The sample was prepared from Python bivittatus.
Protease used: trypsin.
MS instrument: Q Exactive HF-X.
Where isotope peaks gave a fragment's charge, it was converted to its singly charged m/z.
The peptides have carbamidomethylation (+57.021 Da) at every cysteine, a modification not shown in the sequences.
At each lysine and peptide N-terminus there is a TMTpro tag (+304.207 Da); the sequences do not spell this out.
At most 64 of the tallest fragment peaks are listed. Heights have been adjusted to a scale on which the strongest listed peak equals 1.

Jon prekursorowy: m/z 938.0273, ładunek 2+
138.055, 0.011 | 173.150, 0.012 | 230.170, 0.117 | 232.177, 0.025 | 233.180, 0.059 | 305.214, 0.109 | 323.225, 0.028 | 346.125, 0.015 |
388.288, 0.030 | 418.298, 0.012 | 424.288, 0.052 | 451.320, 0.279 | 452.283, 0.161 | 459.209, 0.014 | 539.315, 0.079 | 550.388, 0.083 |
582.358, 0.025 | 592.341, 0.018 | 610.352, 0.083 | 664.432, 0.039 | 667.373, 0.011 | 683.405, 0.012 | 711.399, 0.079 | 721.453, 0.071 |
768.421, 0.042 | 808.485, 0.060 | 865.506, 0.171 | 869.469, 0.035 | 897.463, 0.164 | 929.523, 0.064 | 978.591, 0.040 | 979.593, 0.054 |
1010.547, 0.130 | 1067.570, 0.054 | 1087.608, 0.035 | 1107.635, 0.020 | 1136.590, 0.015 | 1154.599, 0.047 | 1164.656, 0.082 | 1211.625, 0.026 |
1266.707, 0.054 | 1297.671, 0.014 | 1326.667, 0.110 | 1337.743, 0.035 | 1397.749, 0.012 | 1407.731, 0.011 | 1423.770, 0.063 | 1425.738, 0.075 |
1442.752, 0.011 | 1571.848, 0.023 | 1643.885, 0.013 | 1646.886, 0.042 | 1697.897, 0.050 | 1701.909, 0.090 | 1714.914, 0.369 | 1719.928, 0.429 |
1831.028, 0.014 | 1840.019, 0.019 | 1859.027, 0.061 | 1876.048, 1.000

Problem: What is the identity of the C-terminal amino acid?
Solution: Lysine, symbol K.

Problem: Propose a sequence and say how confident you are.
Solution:
1. FSATGELGSGNVK	very high, 99%

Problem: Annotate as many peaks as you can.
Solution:
451.320	y1 +K
550.388	y2 +V
664.432	y3 +N
721.453	y4 +G
808.485	y5 +S
865.506	y6 +G
978.591	y7 +L
1107.635	y8 +E
1164.656	y9 +G
1423.770	y12 +SAT
452.283	b1 +F
539.315	b2 +S
610.352	b3 +A
711.399	b4 +T
768.421	b5 +G
897.463	b6 +E
1010.547	b7 +L
1067.570	b8 +G
1154.599	b9 +S
1211.625	b10 +G
592.341	b3-18
1136.590	b9-18
424.288	a1
582.358	a3
683.405	a4
869.469	a6
305.214	tag ion

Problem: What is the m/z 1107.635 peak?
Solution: The peak at m/z 1107.635 is the ion y8, which here means the last 8 residues (ELGSGNVK), charge 1+.

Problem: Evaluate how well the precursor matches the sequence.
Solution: The calculated value is m/z 938.0270, and the resulting error is +0.3 ppm.

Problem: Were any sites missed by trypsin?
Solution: It has none.